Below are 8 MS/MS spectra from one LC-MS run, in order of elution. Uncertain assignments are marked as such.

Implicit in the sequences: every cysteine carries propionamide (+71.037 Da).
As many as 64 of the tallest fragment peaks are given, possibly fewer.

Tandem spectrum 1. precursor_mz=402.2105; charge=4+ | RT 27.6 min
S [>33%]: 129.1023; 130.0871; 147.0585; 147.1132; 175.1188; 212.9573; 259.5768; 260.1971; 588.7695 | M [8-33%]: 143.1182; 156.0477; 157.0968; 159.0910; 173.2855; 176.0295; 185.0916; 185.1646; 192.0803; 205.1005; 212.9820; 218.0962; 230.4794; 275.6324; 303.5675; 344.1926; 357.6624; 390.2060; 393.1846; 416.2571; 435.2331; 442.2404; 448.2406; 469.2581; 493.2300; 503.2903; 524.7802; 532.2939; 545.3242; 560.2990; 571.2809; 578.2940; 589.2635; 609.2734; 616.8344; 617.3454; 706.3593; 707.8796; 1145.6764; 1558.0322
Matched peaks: 129.1023 y1-H2O, 130.0871 y1-NH3, 147.1132 y1, 218.0962 a2, 260.1971 y2, 524.7802 y9^2, 545.3242 y5, 560.2990 y10^2, 588.7695 b10^2, 616.8344 y11^2
ID: ACQLAHQHTDAVIK
Posterior probability: 95%
Theoretical neutral mass: 1604.8093 Da

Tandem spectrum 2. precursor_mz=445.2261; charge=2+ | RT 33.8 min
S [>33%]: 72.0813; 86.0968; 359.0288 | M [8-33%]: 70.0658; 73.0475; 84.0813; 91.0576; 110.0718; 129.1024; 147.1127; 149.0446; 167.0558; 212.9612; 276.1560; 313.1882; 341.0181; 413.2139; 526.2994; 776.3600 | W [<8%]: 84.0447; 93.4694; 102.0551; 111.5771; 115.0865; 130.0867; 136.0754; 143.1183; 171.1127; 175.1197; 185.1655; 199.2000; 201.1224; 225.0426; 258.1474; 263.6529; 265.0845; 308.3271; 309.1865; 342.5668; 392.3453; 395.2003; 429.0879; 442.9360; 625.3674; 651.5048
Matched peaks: no ion series assigned
ID: not identified

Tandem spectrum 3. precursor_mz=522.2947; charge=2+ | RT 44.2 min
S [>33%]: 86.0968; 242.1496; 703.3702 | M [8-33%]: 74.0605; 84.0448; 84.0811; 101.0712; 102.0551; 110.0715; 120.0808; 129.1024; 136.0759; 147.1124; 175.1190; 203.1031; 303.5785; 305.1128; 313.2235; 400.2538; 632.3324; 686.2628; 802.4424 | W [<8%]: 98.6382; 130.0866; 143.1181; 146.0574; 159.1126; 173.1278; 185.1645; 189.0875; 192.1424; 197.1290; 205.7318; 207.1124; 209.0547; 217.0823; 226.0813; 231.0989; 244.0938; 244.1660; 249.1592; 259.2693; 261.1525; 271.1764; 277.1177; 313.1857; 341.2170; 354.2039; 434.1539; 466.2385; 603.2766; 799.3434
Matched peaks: no ion series assigned
ID: not identified

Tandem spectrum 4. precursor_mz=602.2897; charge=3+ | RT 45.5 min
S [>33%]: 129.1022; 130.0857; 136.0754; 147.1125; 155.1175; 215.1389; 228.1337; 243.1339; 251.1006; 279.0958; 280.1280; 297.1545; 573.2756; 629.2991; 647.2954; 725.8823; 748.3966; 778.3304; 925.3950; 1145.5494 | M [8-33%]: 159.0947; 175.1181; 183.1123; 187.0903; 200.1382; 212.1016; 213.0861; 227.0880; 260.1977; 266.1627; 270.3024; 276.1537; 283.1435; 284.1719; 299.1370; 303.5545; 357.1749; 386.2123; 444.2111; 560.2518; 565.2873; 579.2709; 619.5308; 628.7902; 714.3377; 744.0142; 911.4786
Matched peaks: no ion series assigned
ID: unassigned

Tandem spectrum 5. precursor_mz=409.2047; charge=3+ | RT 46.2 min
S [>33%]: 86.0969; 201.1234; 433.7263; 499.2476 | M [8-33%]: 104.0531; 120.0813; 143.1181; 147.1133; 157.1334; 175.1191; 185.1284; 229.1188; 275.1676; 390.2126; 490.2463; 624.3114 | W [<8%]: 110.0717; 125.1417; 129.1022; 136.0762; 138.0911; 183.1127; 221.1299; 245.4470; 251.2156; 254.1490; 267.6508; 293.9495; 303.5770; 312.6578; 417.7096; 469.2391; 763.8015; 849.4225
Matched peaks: 86.0969 immonium L/I, 104.0531 immonium M, 120.0813 immonium F, 175.1191 y1, 201.1234 a2, 229.1188 b2, 275.1676 y4^2, 390.2126 y6^2, 433.7263 y7^2, 490.2463 y8-H2O^2, 499.2476 y8^2, 849.4225 y7-NH3
ID: DLMSTEAFRR
Posterior probability: 95%
Theoretical neutral mass: 1224.5921 Da
Taxon: Bos taurus

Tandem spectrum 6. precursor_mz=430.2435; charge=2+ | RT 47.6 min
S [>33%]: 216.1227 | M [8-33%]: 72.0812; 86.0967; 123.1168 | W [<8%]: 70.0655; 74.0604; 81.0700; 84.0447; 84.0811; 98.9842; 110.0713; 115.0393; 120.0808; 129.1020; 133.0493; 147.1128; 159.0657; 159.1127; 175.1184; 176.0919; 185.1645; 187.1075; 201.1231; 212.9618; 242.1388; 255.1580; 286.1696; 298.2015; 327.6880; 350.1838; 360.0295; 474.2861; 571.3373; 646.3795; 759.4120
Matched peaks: 84.0447 immonium Q-NH3, 86.0967 immonium L/I, 175.1184 y1, 201.1231 b2, 474.2861 y3
ID: SLGQWLR
Posterior probability: 20%
Next best: VSTPWLR as its M+1 isotope 10%
The fragments do not clearly separate these candidates.

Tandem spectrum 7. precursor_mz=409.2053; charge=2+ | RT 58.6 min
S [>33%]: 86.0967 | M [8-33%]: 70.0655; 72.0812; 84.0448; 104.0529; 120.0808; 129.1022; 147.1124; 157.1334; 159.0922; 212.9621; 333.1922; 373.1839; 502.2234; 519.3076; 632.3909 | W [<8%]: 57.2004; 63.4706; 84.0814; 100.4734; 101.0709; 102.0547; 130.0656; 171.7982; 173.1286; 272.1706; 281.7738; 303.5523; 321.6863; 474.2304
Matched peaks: no ion series assigned
ID: unknown

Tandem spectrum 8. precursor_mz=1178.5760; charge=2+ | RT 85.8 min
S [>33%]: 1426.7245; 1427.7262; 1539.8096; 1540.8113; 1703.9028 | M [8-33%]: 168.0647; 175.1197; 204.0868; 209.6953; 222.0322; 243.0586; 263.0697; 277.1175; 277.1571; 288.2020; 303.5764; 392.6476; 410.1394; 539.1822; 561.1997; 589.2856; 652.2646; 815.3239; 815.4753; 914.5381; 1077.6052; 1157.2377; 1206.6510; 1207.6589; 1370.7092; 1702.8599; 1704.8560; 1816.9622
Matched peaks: no ion series assigned
ID: no reliable match

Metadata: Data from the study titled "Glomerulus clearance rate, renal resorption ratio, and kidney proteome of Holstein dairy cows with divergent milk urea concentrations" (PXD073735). Organism of origin: Bos taurus. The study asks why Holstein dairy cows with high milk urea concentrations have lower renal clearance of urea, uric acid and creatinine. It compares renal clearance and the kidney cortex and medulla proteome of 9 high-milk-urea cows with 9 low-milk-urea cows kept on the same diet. Recorded for this sample: strain: German Holstein; material: kidney cortex and medulla; medium: total mixed ration, 15% crude protein. Enzyme used for proteolysis: trypsin. Spectra were acquired on Q Exactive HF.